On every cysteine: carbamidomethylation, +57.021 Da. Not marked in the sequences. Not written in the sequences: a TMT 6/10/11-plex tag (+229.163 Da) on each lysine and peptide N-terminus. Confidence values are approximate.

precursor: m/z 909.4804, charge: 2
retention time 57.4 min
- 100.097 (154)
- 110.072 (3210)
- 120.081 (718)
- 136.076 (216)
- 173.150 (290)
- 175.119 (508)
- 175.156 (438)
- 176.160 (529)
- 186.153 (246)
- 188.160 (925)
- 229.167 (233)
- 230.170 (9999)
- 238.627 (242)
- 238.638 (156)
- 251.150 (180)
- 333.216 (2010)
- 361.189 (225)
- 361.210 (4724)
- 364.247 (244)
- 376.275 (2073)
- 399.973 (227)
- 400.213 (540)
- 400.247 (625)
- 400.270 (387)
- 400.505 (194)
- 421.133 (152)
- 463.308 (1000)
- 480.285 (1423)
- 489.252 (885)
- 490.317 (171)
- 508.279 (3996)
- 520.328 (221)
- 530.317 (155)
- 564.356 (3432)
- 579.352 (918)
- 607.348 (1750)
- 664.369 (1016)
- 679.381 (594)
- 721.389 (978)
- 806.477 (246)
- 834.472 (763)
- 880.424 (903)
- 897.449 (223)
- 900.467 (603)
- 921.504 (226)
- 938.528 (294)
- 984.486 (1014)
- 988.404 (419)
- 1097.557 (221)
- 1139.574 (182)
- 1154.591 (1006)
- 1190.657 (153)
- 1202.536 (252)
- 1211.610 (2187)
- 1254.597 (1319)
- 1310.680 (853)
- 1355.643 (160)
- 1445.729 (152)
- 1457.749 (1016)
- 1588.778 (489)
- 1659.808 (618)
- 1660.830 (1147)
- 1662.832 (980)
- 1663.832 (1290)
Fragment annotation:
376.275,y1
463.308,y2
564.356,y3
679.381,y4
897.449,y5
984.486,y6
1097.557,y7
1154.591,y8
1211.610,y9
1310.680,y10
1457.749,y11
361.210,b1
508.279,b2
607.348,b3
664.369,b4
721.389,b5
834.472,b6
921.504,b7
1139.574,b8
1254.597,b9
1355.643,b10
880.424,y5-NH3
333.216,a1
480.285,a2
579.352,a3
806.477,a6
900.467,precursor-H2O++
361.189,internal FVGG
421.133,internal SW(diox)D
120.081,F immonium
230.170,tag ion
Matches:
* MFVGGLSW(diox)DTSK - good
Modifications: dioxidation on W8 | Calculated mass: 1816.9435 Da | Mass error: +1.5 ppm | Bonds covered: 11 of 11 | Measured neutral mass: 1816.946 Da | Order taken from the database: none

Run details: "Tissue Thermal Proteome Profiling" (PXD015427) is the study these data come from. The sample was obtained from Rattus norvegicus. The proteins had been digested by trypsin. Setup: Q Exactive, HCD.